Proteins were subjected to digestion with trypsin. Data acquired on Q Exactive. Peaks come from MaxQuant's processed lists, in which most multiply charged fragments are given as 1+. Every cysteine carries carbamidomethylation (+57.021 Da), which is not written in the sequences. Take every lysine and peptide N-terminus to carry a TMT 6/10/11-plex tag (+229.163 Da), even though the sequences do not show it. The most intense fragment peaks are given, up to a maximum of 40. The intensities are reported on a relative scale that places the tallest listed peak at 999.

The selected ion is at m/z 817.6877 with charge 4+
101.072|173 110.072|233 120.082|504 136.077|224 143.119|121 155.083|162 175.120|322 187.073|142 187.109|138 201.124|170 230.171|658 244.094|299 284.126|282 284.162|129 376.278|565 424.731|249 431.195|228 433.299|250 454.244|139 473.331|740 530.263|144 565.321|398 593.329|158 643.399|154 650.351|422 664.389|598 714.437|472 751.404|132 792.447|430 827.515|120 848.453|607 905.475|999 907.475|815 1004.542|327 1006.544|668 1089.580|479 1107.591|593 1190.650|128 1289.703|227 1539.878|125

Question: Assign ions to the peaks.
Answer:
| m/z | ion |
|---|---|
| 376.278 | y1 +K |
| 433.299 | y2 +G |
| 593.329 | y3 +C |
| 650.351 | y4 +G |
| 751.404 | y5 +T |
| 848.453 | y6 +P |
| 424.731 | y6 2+ |
| 905.475 | y7 +G |
| 1004.542 | y8 +V |
| 1190.650 | y10 +SV |
| 1289.703 | y11 +V |
| 565.321 | b3 +YTA |
| 664.389 | b4 +V |
| 792.447 | b5 +Q |
| 907.475 | b6 +D |
| 1006.544 | b7 +V |
| 1107.591 | b8 +T |
| 1089.580 | b8-H2O |
| 155.083 | internal PG |
| 187.073 | internal GE |
| 187.109 | internal VS |
| 201.124 | internal VT |
| 244.094 | internal QD |
| 284.126 | internal PGE |
| 431.195 | internal PGEF |
| 530.263 | internal PGEFV |
| 101.072 | imm(Q) |
| 120.082 | imm(F) |
| 136.077 | imm(Y) |
| 230.171 | tag ion |

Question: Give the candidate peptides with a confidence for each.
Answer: YTAVQDVTLSIQPGEFVSVVGPTGCGK
Match confidence: near certain
Could also be: none